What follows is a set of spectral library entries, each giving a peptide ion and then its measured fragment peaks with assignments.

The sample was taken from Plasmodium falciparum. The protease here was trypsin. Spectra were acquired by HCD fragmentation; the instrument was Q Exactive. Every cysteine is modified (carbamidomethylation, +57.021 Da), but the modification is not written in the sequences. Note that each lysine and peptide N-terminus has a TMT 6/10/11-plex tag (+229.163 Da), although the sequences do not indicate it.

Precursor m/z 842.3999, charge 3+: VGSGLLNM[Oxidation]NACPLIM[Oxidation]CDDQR
110.072	40	?
112.087	3	immonium R-NH3
120.081	8	?
133.043	16	immonium C(cam)
136.076	5	?
136.087	3	?
158.092	6	y1-NH3
175.119	18	y1
176.160	3	?
180.102	3	?
181.061	8	?
183.149	26	?
186.087	6	?
198.087	9	?
211.144	25	?
217.064	5	?
228.134	10	?
230.170	46	cleaved tag
235.155	3	?
241.064	3	?
244.075	5	?
244.093	3	?
245.059	5	?
248.181	14	?
250.082	3	?
252.098	3	?
262.086	23	?
269.124	7	?
278.077	3	?
285.167	5	y2-H2O
286.151	12	y2-NH3
295.104	8	?
301.244	11	a1
303.088	3	?
303.178	100	y2
314.081	4	?
324.228	4	internal-PLI
329.239	15	b1
333.123	8	internal-M[Oxidation]NA
343.254	4	?
344.213	16	?
349.114	4	?
359.102	5	?
366.141	5	?
371.175	14	internal-CPL
376.129	6	internal-NM[Oxidation]N
376.276	17	?
378.744	4	?
383.167	4	?
386.260	7	b2
391.091	3	internal-CDD
408.188	4	?
418.204	17	y3
426.250	9	?
429.302	7	?
440.248	6	?
445.297	4	a3
447.165	8	internal-NM[Oxidation]NA
457.297	9	?
473.292	14	b3
473.329	3	?
475.766	3	?
477.285	15	?
500.278	6	?
502.319	4	a4
503.281	3	?
509.284	15	?
525.793	8	?
530.314	48	b4
533.232	6	y4
534.306	3	?
561.311	5	?
569.825	10	?
570.381	3	?
601.824	6	?
604.365	7	?
607.316	3	?
615.403	38	a5
643.398	96	b5
676.235	5	y5-NH3
685.408	5	?
693.262	13	y5
706.394	3	?
728.487	9	a6
742.431	12	?
756.482	49	b6
759.273	3	?
773.509	5	?
776.299	23	y6-CH4SO
840.298	9	y6
870.525	36	b7
889.384	16	y7-CH4SO
953.381	5	y7
953.562	4	b8-CH4SO
1002.468	5	y8-CH4SO
1067.605	7	b9-CH4SO
1099.521	52	y9-CH4SO
1138.641	4	b10-CH4SO
1163.520	7	y9
1259.551	10	y10-CH4SO
Estimated confidence: very high, 99%

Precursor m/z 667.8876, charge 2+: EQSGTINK
110.072	15	?
133.061	1	?
136.076	4	?
147.113	1	?
156.123	1	?
159.133	1	?
165.055	2	?
167.056	2	?
172.814	1	?
173.146	1	?
173.150	5	?
175.119	1	?
175.157	4	?
176.160	5	?
182.081	3	?
184.072	1	?
186.153	5	?
188.160	8	?
214.108	3	?
214.115	4	?
229.167	4	?
230.170	100	cleaved tag
247.197	4	?
248.181	10	?
259.197	3	?
273.213	3	?
301.245	1	?
303.083	2	?
303.094	2	?
308.089	2	?
313.245	2	?
331.218	13	a1
334.193	1	?
336.200	1	?
344.194	1	?
345.197	8	?
356.157	1	?
357.141	1	?
359.028	5	?
359.213	22	b1
376.240	4	?
376.276	21	y1
412.182	1	?
444.301	1	?
459.240	3	?
459.276	5	a2
473.293	3	y2-NH3
473.328	5	?
487.272	13	b2
490.319	15	y2
528.298	1	?
546.309	3	a3
574.304	4	b3
602.317	12	?
603.320	13	?
603.404	4	y3
631.324	5	b4
645.876	3	?
658.883	1	parent-H2O 2+
659.376	3	parent-NH3 2+
661.380	2	?
688.347	5	?
704.378	5	a5
704.450	3	y4
714.361	3	b5-H2O
723.373	2	?
732.373	15	b5
761.471	6	y5
774.463	1	?
794.409	2	?
796.856	1	?
804.481	1	?
817.463	4	a6
827.447	2	b6-H2O
830.492	1	y6-H2O
845.457	8	b6
848.505	8	y6
931.505	1	a7
958.553	1	y7-H2O
959.494	5	b7
959.544	2	y7-NH3
960.485	4	?
966.502	1	?
976.563	3	y7
977.511	3	?
991.522	2	?
1012.563	2	?
1087.594	1	?
1105.608	2	?
1109.311	1	?
1158.627	1	?
1159.622	2	?
1160.618	2	?
1161.638	1	?
1162.626	1	?
1163.625	2	?
1176.644	8	?
1177.644	11	?
1179.651	7	?
1180.652	10	?
Estimated confidence: very high, 99%

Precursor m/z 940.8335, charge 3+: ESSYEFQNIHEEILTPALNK
110.072	100	immonium H
120.081	49	immonium F
136.076	10	immonium Y
141.102	3	internal-PA-CO
165.102	7	?
166.061	5	?
167.081	3	?
169.097	7	internal-PA
175.119	6	?
175.156	3	?
176.160	4	?
183.113	3	?
183.149	3	?
186.153	4	?
188.160	6	?
199.108	3	internal-TP
200.140	4	?
215.139	4	internal-LT
226.082	3	?
229.118	4	?
230.170	85	cleaved tag
239.114	9	internal-HE-CO
243.109	7	internal-QN
244.093	3	?
248.181	26	?
249.098	9	internal-HE-H2O
251.150	9	internal-IH
259.093	5	internal-EE
267.109	22	internal-HE
270.145	4	internal-TPA
276.134	13	internal-FQ
303.082	3	?
303.093	5	?
313.244	4	?
330.270	3	?
331.218	5	a1
345.197	5	?
359.213	13	b1
365.193	3	internal-NIH
373.151	4	?
376.276	37	y1
378.141	18	internal-HEE-H2O
380.193	4	internal-IHE
390.177	6	internal-FQN
391.161	3	?
396.151	15	internal-HEE
396.224	3	internal-PALN
413.195	4	?
446.245	6	b2
456.265	2	?
463.208	4	?
473.292	4	y2-NH3
481.241	5	?
486.730	8	?
490.319	33	y2
505.281	3	a3
509.235	9	internal-IHEE
533.277	12	b3
545.313	3	?
550.759	4	?
578.236	6	?
602.371	4	?
603.402	19	y3
607.780	4	?
622.319	3	?
623.385	3	?
664.321	3	?
668.346	8	a4
674.440	8	y4
696.340	24	b4
710.340	5	?
718.853	4	?
724.339	4	b10-NH3 2+
724.840	5	b10-NH3 2+ 13C
732.852	15	b10 2+
753.481	3	?
754.466	5	y5-NH3
771.493	71	y5
783.374	3	?
788.862	3	b11-NH3 2+
789.360	3	b11-NH3 2+ 13C
797.372	17	b11 2+
825.383	69	b5
828.513	8	?
861.894	14	b12 2+
872.540	18	y6
908.899	4	?
918.935	3	?
944.457	7	a6
972.451	31	b6
985.625	11	y7
989.478	5	?
1072.516	3	a7
1098.708	3	y8
1100.509	22	b7
1186.555	4	a8
1197.529	2	b8-NH3
1214.552	42	b8
1299.641	5	a9
1327.636	21	b9
Estimated confidence: very high, 99%